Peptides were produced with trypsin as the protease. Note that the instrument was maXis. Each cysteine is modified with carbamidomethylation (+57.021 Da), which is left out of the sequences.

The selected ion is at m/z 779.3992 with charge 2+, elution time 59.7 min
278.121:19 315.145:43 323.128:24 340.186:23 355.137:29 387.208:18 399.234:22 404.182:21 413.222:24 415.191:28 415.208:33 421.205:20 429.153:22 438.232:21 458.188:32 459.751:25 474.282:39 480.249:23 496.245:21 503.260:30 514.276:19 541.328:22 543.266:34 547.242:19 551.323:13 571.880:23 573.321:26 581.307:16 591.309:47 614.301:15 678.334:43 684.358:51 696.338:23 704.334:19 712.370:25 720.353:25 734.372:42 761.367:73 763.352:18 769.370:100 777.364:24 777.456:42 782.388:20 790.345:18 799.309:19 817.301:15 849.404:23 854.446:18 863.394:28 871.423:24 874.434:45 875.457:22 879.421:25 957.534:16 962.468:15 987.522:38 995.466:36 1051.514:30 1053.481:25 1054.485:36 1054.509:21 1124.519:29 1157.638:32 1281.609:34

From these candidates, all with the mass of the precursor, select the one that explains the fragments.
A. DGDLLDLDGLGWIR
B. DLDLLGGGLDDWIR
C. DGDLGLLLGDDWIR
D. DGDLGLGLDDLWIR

The peptide is DGDLGLLLGDDWIR (C).

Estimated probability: 99%
What each peak is:
y3	474.28
y5	704.33
y6	761.37
y7	874.43
y8	987.52
y10	1157.64
b5	458.19
b7	684.36
b9	854.45